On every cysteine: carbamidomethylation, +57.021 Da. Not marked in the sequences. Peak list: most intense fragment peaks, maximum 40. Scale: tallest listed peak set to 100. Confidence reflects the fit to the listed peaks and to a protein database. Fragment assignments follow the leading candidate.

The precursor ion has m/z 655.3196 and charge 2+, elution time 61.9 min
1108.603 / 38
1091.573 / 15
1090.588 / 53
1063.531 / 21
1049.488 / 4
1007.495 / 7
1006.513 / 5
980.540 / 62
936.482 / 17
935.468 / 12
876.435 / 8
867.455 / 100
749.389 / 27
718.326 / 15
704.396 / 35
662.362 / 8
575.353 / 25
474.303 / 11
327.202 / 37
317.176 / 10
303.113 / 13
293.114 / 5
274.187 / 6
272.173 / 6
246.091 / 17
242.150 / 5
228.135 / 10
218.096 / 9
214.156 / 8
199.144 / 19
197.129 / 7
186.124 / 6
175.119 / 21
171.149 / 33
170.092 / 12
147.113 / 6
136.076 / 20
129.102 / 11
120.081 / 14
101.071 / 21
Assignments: 120.081 [imm F] | 175.119 [y1] | 718.326 [y6] | 1049.488 [y9]
Rank 1: LFTMVHSDFGR 90%
Error: -2.9 ppm | Explained intensity: 7% | Bond coverage: 3 of 10 | Neutral mass: 1308.625 Da | Residues the ladder does not order: L1-F2, T3-V5, H6-G10
Apparently also in the isolation window: VVQLYETSLVR, charge 2, m/z 653.87; its peaks: 199.144 [b2] | 274.187 [y2] | 327.202 [b3] | 474.303 [y4] | 575.353 [y5] | 704.396 [y6] | 867.455 [y7] | 980.540 [y8] | 1108.603 [y9]

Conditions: The sample was sourced from Drosophila melanogaster. Conditions of this sample: strain: w1118; material: sperm from seminal vesicles; time: 7 days old; medium: cornmeal medium. Protein cleavage by trypsin. Instrument = Q Exactive.